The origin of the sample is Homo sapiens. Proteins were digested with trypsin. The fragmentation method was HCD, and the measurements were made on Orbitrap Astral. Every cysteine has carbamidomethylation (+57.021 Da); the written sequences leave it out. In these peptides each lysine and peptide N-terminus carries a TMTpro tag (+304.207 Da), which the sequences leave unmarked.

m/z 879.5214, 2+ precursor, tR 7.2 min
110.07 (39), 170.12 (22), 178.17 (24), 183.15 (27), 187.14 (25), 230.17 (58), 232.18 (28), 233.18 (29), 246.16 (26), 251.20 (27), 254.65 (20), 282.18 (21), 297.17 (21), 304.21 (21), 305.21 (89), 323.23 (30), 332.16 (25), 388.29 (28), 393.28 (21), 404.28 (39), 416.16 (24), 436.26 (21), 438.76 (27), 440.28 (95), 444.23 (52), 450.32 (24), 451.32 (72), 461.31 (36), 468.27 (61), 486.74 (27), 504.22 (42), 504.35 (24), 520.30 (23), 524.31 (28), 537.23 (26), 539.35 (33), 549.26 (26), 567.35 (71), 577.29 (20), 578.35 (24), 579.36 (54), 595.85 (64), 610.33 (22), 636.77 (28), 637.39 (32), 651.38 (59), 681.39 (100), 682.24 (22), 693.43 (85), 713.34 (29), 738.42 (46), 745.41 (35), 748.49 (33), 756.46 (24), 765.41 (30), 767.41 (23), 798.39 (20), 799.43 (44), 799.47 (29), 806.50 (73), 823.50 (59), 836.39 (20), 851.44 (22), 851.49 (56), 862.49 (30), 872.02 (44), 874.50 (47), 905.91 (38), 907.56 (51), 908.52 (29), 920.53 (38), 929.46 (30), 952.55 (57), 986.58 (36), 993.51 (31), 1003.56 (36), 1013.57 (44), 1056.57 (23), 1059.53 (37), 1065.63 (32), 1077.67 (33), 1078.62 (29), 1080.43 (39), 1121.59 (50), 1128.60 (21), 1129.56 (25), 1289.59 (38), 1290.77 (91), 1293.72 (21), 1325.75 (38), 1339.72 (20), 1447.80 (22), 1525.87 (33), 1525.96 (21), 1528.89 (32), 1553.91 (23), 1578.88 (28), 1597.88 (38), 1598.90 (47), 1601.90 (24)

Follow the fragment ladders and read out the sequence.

Precursor m/z 879.5214 at 2+ works out to 1757.028 Da neutral mass.

The y series goes from the C-terminus, and its starting value is water plus a proton (19.018):
y1 451.32: +432.30 = K(+304.21)
y(n) 693.43: +242.11 = possibly E + L/I, or N + Q
y(n) 806.50: +113.07 = L/I
y(n) 907.56: +101.06 = T
y(n) 1077.67: +170.11 = possibly A + V, or G + L/I
y(n) 1290.77: +213.10 = possibly N + V
From the last y ion up to MH+: 467.27 = Y with the terminal +304.21

The b ladder begins at 1.007 (a proton) and is read from the N-terminus:
b1 468.27: +467.26 = Y with the terminal +304.21
b2 567.35: +99.08 = V
b3 681.39: +114.04 = N
b4 738.42: +57.03 = G
b5 851.49: +113.07 = L/I
b6 952.55: +101.06 = T
b7 1065.63: +113.08 = L/I

These steps get as far as YVNGLTL(242.11 Da)K, leaving the gaps open. I and L are not distinguished.

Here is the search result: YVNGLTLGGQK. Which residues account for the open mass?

- GGQ: calculated 242.102, observed 242.11
The whole peptide comes to 1757.033 Da, against 1757.028 measured.

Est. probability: 99%
Fragment matches:
451.32	y1
693.43	y4
806.50	y5
907.56	y6
1077.67	y8
1290.77	y10
468.27	b1
567.35	b2
681.39	b3
738.42	b4
851.49	b5
952.55	b6
1065.63	b7
440.28	a1
539.35	a2
823.50	a5
305.21	tag ion